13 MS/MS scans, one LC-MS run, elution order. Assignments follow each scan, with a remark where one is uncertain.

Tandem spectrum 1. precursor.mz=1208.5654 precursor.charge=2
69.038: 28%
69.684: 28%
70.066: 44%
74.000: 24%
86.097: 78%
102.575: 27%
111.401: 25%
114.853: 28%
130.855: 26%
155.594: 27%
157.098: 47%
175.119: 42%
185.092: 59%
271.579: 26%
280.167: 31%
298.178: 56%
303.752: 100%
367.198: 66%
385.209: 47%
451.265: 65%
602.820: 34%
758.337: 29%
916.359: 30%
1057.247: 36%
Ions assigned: y1 (175.119); y3 (451.265); b2 (185.092); b3 (298.178); b4 (385.209); b3-H2O (280.167); b4-H2O (367.198); b14-H2O(2+) (758.337); a2 (157.098); immonium P (70.066); immonium L/I (86.097)
Candidates, best first:
- SPLSFQYSQATAHDYGPDLYR [probable, 90%]

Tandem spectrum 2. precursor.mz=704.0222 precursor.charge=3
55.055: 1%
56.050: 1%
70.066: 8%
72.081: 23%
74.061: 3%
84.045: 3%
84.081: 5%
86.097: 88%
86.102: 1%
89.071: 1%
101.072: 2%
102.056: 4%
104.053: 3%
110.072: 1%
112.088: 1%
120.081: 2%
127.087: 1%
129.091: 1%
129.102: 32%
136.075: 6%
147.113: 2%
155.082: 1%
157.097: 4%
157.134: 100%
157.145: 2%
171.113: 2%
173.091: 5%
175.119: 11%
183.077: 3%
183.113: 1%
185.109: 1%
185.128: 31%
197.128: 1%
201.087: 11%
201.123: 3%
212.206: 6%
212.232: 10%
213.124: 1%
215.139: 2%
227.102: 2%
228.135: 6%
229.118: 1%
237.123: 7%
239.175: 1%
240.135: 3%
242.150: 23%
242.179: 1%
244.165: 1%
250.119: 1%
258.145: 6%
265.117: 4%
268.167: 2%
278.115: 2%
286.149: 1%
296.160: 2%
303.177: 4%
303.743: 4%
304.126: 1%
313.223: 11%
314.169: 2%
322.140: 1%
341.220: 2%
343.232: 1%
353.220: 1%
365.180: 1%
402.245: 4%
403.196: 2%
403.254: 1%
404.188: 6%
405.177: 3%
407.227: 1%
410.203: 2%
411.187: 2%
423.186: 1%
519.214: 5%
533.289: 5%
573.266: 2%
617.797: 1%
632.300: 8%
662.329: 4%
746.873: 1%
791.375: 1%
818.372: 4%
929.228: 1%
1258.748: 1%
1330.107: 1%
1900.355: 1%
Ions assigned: y1 (175.119); y2 (303.177); y3 (402.245); y4 (533.289); y5 (662.329); y6 (791.375); y10(2+) (617.797); b2 (185.128); b3 (242.150); b4 (341.220); y2-NH3 (286.149); a2 (157.134); a4 (313.223); int GV-CO (129.102); int GV (157.097); int IG (171.113); int VT-H2O (183.113); int VT (201.123); int VQ (228.135); int TY-CO (237.123); int GVT-H2O (240.135); int GVT (258.145); int TY (265.117); int YTG (322.140); int TYTG (423.186); immonium V (72.081); immonium T (74.061); immonium E-H2O (84.045); immonium K-NH3 (84.081); immonium L/I (86.097); immonium Q (101.072); immonium E (102.056); immonium M (104.053); immonium R-NH3 (112.088); immonium Y (136.075)
Candidates, best first:
- AIGVTYTGIKDEAEEMVQR [confident, 99%]
Likely also present: EALNYWLDNDR (2+), giving b2 (201.087); b3 (314.169); y3 (404.188); y4 (519.214); y5 (632.300)

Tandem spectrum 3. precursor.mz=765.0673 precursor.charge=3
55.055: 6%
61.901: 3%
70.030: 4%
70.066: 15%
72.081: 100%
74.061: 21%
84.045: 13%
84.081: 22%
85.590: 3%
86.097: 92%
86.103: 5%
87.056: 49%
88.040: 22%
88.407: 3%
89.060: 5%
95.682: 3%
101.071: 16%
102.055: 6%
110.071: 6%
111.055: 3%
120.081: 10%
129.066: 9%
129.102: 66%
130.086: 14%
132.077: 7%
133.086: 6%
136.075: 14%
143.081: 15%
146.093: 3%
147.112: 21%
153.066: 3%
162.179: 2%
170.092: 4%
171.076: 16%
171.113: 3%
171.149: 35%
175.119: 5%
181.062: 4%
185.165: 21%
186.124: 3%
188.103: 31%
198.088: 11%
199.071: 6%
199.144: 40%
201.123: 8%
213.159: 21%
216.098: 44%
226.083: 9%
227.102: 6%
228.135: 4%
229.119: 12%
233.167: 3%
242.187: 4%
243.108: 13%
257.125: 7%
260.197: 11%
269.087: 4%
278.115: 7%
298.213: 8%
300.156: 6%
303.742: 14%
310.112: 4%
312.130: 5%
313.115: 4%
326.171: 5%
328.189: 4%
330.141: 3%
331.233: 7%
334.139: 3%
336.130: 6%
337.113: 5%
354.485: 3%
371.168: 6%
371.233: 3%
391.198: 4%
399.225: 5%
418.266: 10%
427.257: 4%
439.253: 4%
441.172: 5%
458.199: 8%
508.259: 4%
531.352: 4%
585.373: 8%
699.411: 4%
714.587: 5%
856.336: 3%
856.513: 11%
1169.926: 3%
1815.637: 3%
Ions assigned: y1 (147.112); y1(2+) (74.061); y2 (260.197); y3 (331.233); y4 (418.266); y5 (531.352); y8 (856.513); b2 (216.098); b3 (330.141); b4 (458.199); y1-H2O (129.102); y1-NH3 (130.086); y2-H2O (242.187); y4-NH3(2+) (201.123); y7-H2O(2+) (371.233); b2-H2O (198.088); b2-NH3 (199.071); b3-H2O (312.130); b3-NH3 (313.115); b4-NH3 (441.172); a1 (87.056); a2 (188.103); int VL-CO (185.165); int VL (213.159); int PE (227.102); int NL (228.135); int EV (229.119); int NQ (243.108); int QQ (257.125); int YN (278.115); int PEV (326.171); int FGE (334.139); int NQQ (371.168); int YNL (391.198); int PEVL (439.253); immonium P (70.066); immonium V (72.081); immonium E-H2O (84.045); immonium K-NH3 (84.081); immonium L/I (86.097); immonium Q (101.071); immonium E (102.055); immonium F (120.081); immonium Y (136.075)
Candidates, best first:
- NTNQQFGEYNLKPEVLSALK [probable, 90%]
Likely also present: VVVEAGQFNPSLLR (2+), giving y1 (175.119); b2 (199.144); b3 (298.213); b4 (427.257); y5 (585.373); y6 (699.411)

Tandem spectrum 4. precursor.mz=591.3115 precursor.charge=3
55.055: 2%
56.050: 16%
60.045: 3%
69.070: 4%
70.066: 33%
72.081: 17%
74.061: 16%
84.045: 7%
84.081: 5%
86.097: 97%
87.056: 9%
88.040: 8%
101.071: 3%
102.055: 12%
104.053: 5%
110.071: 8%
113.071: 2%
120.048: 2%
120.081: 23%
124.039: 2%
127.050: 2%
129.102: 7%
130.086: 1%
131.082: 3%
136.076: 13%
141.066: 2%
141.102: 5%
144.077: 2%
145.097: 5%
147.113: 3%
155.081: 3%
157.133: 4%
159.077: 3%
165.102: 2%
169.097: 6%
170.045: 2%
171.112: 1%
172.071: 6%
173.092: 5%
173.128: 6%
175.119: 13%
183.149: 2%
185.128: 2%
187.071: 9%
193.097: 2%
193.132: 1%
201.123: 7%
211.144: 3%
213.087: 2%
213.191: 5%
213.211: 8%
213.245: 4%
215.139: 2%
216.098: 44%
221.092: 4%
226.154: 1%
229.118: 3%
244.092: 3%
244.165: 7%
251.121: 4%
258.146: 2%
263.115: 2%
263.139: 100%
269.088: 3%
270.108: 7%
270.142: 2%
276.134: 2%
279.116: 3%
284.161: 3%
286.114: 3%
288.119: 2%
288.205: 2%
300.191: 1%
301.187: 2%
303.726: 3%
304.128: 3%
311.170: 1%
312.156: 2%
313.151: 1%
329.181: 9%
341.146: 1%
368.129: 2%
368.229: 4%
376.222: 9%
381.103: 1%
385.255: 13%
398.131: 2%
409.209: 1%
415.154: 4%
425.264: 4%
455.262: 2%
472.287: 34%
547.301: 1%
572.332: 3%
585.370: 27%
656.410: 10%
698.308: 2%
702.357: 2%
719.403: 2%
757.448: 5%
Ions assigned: y1 (175.119); y2 (288.205); y3 (385.255); y3(2+) (193.132); y4 (472.287); y5 (585.370); y6 (656.410); y7 (757.448); b2 (172.071); b3 (286.114); b4 (415.154); y3-NH3 (368.229); y4-NH3 (455.262); b3-NH3 (269.088); b4-NH3 (398.131); b7-H2O (698.308); a1 (87.056); a2 (144.077); int SIG (258.146); int GET-H2O (270.108); int GET (288.119); immonium S (60.045); immonium P (70.066); immonium T (74.061); immonium E-H2O (84.045); immonium L/I (86.097); immonium E (102.055)
Candidates, best first:
- NGNELTSIGETAISPIR [confident, 99%]

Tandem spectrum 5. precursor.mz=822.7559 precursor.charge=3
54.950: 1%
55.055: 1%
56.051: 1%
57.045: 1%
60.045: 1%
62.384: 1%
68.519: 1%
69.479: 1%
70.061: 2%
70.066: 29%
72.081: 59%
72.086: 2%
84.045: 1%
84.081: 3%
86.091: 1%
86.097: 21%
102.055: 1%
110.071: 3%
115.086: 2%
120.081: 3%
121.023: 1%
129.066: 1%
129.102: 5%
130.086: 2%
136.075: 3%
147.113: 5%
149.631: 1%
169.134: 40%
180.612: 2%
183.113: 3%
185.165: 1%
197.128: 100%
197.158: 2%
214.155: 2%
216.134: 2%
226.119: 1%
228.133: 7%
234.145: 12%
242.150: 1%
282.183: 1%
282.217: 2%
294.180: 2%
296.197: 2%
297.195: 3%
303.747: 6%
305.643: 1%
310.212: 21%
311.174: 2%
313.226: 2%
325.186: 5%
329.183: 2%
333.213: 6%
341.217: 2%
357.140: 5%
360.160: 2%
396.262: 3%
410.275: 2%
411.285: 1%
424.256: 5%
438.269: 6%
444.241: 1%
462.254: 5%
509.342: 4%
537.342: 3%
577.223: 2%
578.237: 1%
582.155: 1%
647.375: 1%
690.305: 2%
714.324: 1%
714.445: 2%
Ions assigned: y1 (147.113); y2 (234.145); y3 (333.213); y4 (462.254); b2 (129.066); b3 (228.133); b4 (325.186); b5 (424.256); b6 (537.342); y1-H2O (129.102); y1-NH3 (130.086); y2-H2O (216.134); y4-H2O (444.241); a5 (396.262); a6 (509.342); int VPV (296.197); int PVI (310.212); int PGSD (357.140); int PGSDGY (577.223); immonium S (60.045); immonium P (70.066); immonium V (72.081); immonium E-H2O (84.045); immonium K-NH3 (84.081); immonium L/I (86.097); immonium E (102.055); immonium H (110.071); immonium Y (136.075)
Candidates, best first:
- AGVPVIPGSDGYIHNVDEAIEVSK [probable, 90%]

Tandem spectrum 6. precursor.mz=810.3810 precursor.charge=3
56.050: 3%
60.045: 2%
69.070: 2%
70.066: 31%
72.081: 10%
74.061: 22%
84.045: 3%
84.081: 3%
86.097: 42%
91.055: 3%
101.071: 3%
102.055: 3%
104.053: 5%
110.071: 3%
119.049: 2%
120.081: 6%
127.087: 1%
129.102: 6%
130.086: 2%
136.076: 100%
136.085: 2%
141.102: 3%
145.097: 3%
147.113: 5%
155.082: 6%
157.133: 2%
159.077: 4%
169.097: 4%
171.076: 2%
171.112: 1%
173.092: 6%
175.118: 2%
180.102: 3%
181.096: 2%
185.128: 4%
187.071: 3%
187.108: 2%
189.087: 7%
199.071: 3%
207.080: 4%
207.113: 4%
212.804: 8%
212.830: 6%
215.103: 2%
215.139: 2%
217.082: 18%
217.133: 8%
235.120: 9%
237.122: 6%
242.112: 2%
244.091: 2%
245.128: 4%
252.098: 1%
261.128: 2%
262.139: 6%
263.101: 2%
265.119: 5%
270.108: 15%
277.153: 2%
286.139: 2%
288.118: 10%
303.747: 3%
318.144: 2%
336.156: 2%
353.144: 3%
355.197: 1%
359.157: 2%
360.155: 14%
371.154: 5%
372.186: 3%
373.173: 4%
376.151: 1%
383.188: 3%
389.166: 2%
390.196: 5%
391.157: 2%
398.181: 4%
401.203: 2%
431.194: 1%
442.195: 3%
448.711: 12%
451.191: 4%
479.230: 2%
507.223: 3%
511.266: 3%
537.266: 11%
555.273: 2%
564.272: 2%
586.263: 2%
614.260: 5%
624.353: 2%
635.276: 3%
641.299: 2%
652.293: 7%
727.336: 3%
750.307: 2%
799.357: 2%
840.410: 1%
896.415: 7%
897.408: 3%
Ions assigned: y1 (147.113); y1(2+) (74.061); y2 (262.139); b2 (217.082); y1-H2O (129.102); y1-NH3 (130.086); y3-NH3 (359.157); b2-H2O (199.071); a1 (60.045); a2 (189.087); int TGE-H2O (270.108); int TGE (288.118); int SFT-H2O (318.144); int SFT (336.156); int EVMA (431.194); immonium V (72.081); immonium E-H2O (84.045); immonium K-NH3 (84.081); immonium L/I (86.097); immonium Q (101.071); immonium E (102.055); immonium M (104.053); immonium F (120.081)
Candidates, best first:
- SESFTGEFQLAQQEVMAVANDK [possible, 60%]

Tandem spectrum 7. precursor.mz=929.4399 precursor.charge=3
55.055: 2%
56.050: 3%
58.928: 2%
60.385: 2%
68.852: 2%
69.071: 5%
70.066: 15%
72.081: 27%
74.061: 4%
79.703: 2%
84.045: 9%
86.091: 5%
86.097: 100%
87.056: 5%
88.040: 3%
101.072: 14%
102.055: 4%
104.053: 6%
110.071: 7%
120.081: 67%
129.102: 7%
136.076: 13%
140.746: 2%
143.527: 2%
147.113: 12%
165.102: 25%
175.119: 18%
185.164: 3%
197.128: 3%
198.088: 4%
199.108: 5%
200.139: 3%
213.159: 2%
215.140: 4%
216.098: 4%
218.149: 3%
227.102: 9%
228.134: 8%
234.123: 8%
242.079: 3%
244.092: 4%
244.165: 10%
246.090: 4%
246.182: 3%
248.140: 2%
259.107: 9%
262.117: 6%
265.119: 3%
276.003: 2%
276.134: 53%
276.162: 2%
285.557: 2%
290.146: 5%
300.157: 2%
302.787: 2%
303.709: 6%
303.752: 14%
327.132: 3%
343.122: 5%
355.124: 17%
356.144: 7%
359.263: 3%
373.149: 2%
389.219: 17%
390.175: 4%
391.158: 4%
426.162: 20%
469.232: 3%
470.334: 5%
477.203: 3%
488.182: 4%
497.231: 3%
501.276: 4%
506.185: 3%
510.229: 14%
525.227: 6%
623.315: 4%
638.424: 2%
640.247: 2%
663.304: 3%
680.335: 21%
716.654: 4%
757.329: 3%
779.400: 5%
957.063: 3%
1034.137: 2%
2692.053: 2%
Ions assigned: y1 (175.119); y2 (290.146); y4 (510.229); y5 (623.315); y6 (680.335); y7 (779.400); b2 (276.134); b3 (389.219); y6-NH3 (663.304); b2-NH3 (259.107); a2 (248.140); int IV-CO (185.164); int IN-CO (200.139); int IV (213.159); int QD-CO (216.098); int IN (228.134); int NF-CO (234.123); int QD (244.092); int NF (262.117); int NFQ (390.175); int FQD (391.158); immonium V (72.081); immonium T (74.061); immonium E-H2O (84.045); immonium L/I (86.097); immonium N (87.056); immonium D (88.040); immonium Q (101.072); immonium E (102.055); immonium H (110.071); immonium F (120.081); immonium Y (136.076)
Candidates, best first:
- FQIVTQHEDYEINFQDVGLGYDR [probable, 90%]

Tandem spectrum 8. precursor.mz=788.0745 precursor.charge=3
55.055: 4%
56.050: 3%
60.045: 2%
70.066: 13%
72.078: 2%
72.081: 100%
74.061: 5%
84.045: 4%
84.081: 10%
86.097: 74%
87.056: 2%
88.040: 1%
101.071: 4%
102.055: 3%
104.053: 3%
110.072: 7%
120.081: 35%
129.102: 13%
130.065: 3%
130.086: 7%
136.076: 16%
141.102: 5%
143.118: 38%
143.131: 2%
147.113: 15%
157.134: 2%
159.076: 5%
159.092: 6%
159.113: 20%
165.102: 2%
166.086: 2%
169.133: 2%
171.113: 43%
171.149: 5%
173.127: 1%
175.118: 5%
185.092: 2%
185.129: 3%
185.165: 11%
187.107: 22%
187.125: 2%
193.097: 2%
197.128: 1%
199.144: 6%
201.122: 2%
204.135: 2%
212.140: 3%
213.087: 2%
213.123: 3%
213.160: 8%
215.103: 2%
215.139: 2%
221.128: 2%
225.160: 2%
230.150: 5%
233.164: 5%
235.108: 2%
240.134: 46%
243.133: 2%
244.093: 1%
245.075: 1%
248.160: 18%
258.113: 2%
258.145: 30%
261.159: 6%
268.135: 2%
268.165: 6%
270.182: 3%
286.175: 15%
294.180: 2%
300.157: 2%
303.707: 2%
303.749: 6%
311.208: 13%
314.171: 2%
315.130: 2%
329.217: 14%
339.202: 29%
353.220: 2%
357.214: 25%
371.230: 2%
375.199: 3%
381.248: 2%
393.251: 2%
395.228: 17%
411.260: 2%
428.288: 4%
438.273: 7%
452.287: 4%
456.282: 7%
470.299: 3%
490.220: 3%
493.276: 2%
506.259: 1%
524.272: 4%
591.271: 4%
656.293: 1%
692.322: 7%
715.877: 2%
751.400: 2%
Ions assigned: y1 (147.113); y1(2+) (74.061); y2 (248.160); y3 (395.228); y4 (524.272); y6 (751.400); b2 (171.113); b3 (258.145); b4 (357.214); b5 (456.282); y1-H2O (129.102); y1-NH3 (130.086); y4-H2O (506.259); b3-H2O (240.134); b4-H2O (339.202); b5-H2O (438.273); a2 (143.118); a3 (230.150); a4 (329.217); a5 (428.288); int AS (159.076); int SV-CO (159.113); int VV-CO (171.149); int VI-CO (185.165); int SV (187.107); int VV (199.144); int VI (213.160); int VD (215.103); int LE-CO (215.139); int LE (243.133); int SVV-H2O (268.165); int VIG (270.182); int SVV (286.175); int VIGT (371.230); immonium S (60.045); immonium V (72.081); immonium E-H2O (84.045); immonium K-NH3 (84.081); immonium L/I (86.097); immonium N (87.056); immonium D (88.040); immonium E (102.055); immonium M (104.053); immonium H (110.072); immonium F (120.081)
Candidates, best first:
- VASVVIGTSSVDHLMDNLEFTK [probable, 90%]

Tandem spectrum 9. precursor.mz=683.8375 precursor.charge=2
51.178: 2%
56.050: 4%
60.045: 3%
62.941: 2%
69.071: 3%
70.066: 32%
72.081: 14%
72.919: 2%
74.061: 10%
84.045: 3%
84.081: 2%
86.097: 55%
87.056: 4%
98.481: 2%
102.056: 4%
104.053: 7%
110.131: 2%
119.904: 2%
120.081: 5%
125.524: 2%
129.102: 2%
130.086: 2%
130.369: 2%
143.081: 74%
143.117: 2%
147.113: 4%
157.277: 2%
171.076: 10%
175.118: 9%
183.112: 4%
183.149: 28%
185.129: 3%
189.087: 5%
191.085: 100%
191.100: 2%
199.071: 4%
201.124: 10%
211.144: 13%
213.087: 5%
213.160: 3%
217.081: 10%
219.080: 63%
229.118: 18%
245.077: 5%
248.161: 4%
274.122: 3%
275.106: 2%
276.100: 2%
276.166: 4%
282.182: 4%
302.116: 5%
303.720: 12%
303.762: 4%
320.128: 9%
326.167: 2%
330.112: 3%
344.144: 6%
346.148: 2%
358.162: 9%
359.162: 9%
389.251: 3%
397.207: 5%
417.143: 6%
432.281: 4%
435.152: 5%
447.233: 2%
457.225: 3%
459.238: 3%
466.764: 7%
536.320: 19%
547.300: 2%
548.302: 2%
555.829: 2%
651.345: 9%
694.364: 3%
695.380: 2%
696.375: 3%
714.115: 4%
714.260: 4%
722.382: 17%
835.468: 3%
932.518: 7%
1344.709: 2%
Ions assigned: y1 (175.118); y2 (276.166); y3 (389.251); y4 (536.320); y5 (651.345); y6 (722.382); y7 (835.468); y8 (932.518); y8(2+) (466.764); b2 (219.080); b3 (320.128); b4 (435.152); b3-H2O (302.116); b4-H2O (417.143); a1 (60.045); a2 (191.085); int PI-CO (183.149); int IA (185.129); int TD-CO (189.087); int TD-H2O (199.071); int PI (211.144); int DP (213.087); int TD (217.081); int PIA (282.182); int DPIA (397.207); immonium P (70.066); immonium T (74.061); immonium L/I (86.097); immonium M (104.053); immonium F (120.081)
Candidates, best first:
- SMTDPIADFLTR [confident, 99%]

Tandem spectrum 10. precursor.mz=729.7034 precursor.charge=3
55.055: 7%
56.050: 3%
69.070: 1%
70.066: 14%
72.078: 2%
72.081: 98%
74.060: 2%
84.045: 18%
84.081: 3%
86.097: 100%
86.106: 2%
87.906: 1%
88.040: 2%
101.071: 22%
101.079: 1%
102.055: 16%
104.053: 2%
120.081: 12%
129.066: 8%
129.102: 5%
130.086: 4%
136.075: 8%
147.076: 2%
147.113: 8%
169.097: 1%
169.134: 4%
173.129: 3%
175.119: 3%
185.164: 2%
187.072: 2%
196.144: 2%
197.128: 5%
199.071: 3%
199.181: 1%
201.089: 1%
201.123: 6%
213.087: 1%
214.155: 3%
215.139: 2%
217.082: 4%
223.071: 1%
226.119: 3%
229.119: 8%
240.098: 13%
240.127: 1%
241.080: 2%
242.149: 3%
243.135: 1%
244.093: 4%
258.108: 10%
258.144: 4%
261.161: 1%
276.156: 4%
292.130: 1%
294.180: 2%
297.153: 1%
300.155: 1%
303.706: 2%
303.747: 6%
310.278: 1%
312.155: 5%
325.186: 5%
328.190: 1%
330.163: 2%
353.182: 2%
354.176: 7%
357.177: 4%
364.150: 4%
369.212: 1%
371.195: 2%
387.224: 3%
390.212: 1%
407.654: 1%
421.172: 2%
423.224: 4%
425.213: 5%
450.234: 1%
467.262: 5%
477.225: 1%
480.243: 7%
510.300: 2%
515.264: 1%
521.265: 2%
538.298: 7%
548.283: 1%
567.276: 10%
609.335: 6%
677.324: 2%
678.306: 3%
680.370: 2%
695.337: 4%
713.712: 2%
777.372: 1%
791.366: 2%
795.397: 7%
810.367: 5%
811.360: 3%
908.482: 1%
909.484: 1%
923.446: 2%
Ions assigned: y1 (147.113); y1(2+) (74.060); y2 (276.156); y3 (423.224); y4 (480.243); y5 (567.276); y6 (695.337); y7 (810.367); y8 (923.446); b2 (169.097); b3 (297.153); b4 (425.213); b5 (538.298); b6 (609.335); b7 (680.370); b8 (795.397); b9 (908.482); y1-H2O (129.102); y1-NH3 (130.086); y2-H2O (258.144); y6-H2O (677.324); y6-NH3 (678.306); a5 (510.300); int AD (187.072); int DL-CO (201.123); int QI-CO (214.155); int PQ (226.119); int DL (229.119); int EQ-H2O (240.098); int QI (242.149); int DQ (244.093); int EQ (258.108); int SGF (292.130); int ADL (300.155); int EQI-H2O (353.182); int PQQ (354.176); int VEQ (357.177); int EQI (371.195); int SGFE (421.172); int PQQI (467.262); immonium P (70.066); immonium V (72.081); immonium E-H2O (84.045); immonium K-NH3 (84.081); immonium L/I (86.097); immonium D (88.040); immonium Q (101.071); immonium E (102.055); immonium F (120.081); b9 M+1 (909.484)
Candidates, best first:
- APQQIAADLVEQIDQSGFEK [confident, 99%]

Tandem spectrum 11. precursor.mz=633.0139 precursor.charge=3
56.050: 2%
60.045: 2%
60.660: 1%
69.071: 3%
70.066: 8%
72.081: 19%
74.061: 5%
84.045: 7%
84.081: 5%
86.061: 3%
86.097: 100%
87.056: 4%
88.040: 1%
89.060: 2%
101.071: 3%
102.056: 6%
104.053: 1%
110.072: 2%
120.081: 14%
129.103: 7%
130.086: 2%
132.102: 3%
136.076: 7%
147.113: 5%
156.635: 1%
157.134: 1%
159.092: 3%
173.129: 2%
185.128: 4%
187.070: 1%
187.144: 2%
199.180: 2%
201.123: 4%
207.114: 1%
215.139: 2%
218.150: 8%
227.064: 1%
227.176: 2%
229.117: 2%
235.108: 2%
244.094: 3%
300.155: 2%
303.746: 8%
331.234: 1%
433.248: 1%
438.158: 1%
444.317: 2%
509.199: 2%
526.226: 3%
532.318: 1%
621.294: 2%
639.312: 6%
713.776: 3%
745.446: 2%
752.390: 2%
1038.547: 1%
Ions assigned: y1 (147.113); y1(2+) (74.061); y2 (218.150); y3 (331.234); y4 (444.317); y7 (745.446); b2 (244.094); b5 (526.226); b6 (639.312); b7 (752.390); y1-H2O (129.103); y1-NH3 (130.086); y2-NH3 (201.123); b2-NH3 (227.064); b4-NH3 (438.158); b5-NH3 (509.199); b6-H2O (621.294); a1 (101.071); int AI-CO (157.134); int AI (185.128); int AD (187.070); int II-CO (199.180); int II (227.176); int DI (229.117); int LAD (300.155); immonium S (60.045); immonium P (70.066); immonium V (72.081); immonium Q-NH3 (84.045); immonium K-NH3 (84.081); immonium L/I (86.097); immonium N (87.056); immonium D (88.040)
Candidates, best first:
- QDNPAIILADTSVDILAK [confident, 99%]

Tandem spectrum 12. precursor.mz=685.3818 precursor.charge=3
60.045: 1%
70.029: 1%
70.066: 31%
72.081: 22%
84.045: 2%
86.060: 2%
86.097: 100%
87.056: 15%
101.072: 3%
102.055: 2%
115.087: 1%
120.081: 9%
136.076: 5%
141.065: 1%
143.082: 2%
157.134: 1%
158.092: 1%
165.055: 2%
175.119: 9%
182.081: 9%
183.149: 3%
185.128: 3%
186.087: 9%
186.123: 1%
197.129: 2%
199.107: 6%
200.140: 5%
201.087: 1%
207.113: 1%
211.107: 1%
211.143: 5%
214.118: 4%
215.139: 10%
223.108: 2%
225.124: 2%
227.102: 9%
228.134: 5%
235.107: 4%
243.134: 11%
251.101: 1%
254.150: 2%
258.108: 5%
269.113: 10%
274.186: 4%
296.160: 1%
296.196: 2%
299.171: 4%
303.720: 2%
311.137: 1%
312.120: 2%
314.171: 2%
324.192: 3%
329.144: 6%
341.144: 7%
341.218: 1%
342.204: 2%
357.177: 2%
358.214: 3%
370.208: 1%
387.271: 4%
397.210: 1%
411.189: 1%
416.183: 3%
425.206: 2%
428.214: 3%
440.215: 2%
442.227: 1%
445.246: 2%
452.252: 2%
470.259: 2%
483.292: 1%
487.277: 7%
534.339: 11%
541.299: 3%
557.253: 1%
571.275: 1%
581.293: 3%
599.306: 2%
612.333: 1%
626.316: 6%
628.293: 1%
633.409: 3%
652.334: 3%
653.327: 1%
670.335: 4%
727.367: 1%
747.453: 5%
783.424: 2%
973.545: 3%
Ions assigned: y1 (175.119); y2 (274.186); y3 (387.271); y4 (534.339); y5 (633.409); y6 (747.453); y8 (973.545); y8(2+) (487.277); b2 (243.134); b3 (342.204); b4 (470.259); b5 (599.306); b6 (670.335); b7 (783.424); y1-NH3 (158.092); b2-H2O (225.124); b3-H2O (324.192); b4-H2O (452.252); b5-H2O (581.293); b6-H2O (652.334); a1 (102.055); a2 (215.139); int AL-CO (157.134); int LP-CO (183.149); int AL (185.128); int AN (186.087); int NV-CO (186.123); int PE-CO (199.107); int VQ-CO (200.140); int EA (201.087); int LP (211.143); int NV (214.118); int PE (227.102); int VQ (228.134); int QE (258.108); int EAL-H2O (296.160); int LAN (299.171); int QEA-H2O (311.137); int EAL (314.171); int QEA (329.144); int PEN (341.144); int LVQ (341.218); int VQE (357.177); int ALAN (370.208); int VQEA (428.214); int PENV (440.215); int QEAL (442.227); immonium P (70.066); immonium V (72.081); immonium E-H2O (84.045); immonium L/I (86.097); immonium N (87.056); immonium Q (101.072); immonium F (120.081)
Candidates, best first:
- ELVQEALANLPENVFLVR [confident, 99%]

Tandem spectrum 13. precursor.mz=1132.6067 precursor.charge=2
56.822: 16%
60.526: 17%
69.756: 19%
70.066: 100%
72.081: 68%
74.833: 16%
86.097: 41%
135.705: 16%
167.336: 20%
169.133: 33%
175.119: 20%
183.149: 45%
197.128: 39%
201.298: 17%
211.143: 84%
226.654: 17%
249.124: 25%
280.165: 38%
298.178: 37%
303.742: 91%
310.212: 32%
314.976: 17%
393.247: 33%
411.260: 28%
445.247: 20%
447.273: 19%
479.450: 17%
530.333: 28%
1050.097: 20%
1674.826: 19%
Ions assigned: y1 (175.119); b2 (211.143); b3 (310.212); b4 (411.260); b4-H2O (393.247); a2 (183.149); int PV-CO (169.133); int PV (197.128); int TF (249.124); int PVT-H2O (280.165); int PVT (298.178); int PVTF (445.247); immonium P (70.066); immonium V (72.081); immonium L/I (86.097)
Candidates, best first:
- LPVTFFDTFVPELIEQNVR [possible, 60%]

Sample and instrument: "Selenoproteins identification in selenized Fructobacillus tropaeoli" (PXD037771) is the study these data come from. The sample analysed here came from Fructobacillus tropaeoli. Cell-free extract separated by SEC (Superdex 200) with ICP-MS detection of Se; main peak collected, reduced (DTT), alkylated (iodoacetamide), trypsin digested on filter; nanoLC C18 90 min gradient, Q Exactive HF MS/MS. Experimental condition: strain: CRL 2034; material: cell-free extract; medium: MRSf; time: 24 h growth; extract: size-exclusion chromatography selenium peak fraction, trypsin digest. The enzyme used for digestion was trypsin. For these measurements the instrument was Q Exactive HF and fragmentation was done by HCD.